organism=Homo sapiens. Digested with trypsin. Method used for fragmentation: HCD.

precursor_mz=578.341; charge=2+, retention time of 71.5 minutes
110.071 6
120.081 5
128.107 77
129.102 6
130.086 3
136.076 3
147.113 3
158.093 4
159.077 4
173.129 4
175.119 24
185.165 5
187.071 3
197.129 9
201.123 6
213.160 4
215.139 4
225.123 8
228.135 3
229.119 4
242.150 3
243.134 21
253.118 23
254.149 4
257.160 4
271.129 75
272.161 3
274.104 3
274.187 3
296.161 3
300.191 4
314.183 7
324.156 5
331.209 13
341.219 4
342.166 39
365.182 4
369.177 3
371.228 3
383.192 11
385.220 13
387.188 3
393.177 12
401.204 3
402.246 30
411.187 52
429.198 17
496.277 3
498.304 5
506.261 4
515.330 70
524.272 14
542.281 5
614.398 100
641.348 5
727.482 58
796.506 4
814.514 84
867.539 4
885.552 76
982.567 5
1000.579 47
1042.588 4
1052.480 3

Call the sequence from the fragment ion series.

Neutral precursor mass: 1154.667 Da, from m/z 578.341 at charge 2+.

Series: y; read from: C-terminus; start: water plus a proton (19.018):
y1 175.119: +156.101 = R
y2 274.187: +99.068 = V
y3 331.209: +57.022 = G
y4 402.246: +71.037 = A
y5 515.330: +113.084 = L/I
y6 614.398: +99.068 = V
y7 727.482: +113.084 = L/I
y8 814.514: +87.032 = S
y9 885.552: +71.038 = A
y10 1000.579: +115.027 = D
From the final y ion to the whole peptide (MH+): 155.10 = L/I with the terminal +42.01

Reading the b ions from the N-terminus, with a proton (1.007) as the start:
b? 271.129: +270.122 = a gap, left open
b? 342.166: +71.037 = A
b? 429.198: +87.032 = S
b? 542.281: +113.083 = L/I
b? 641.348: +99.067 = V

The peptide matched here is (ac)-LDASLVIAGVR; its mass is calculated as 1154.666 Da. The mass differences alone cannot distinguish L from I.

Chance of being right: 0.99
Peak labels:
614.40	y6
814.51	y8
128.11	a1
885.55	y9
271.13	b2
515.33	y5
727.48	y7
411.19	b4-H2O
1000.58	y10
342.17	b3
402.25	y4
175.12	y1
253.12	b2-H2O
243.13	a2
429.20	b4
524.27	b5-H2O
331.21	y3
385.22	y4-NH3
314.18	y3-NH3
201.12	int. SL
185.17	int. LV-CO
542.28	b5
498.30	y5-NH3
982.57	y10-H2O
641.35	b6
324.16	b3-H2O
158.09	y1-NH3
796.51	y8-H2O
300.19	int. SLV
254.15	int. ASL-H2O
173.13	int. SL-CO
867.54	y9-H2O
159.08	int. AS
213.16	int. LV
257.16	y2-NH3
341.22	int. VIAG
371.23	int. ASLV
274.19	y2
242.15	int. IAG
274.10	int. DAS
387.19	int. DASL
401.20	a4
187.07	int. DA
228.14	int. AGV
272.16	int. ASL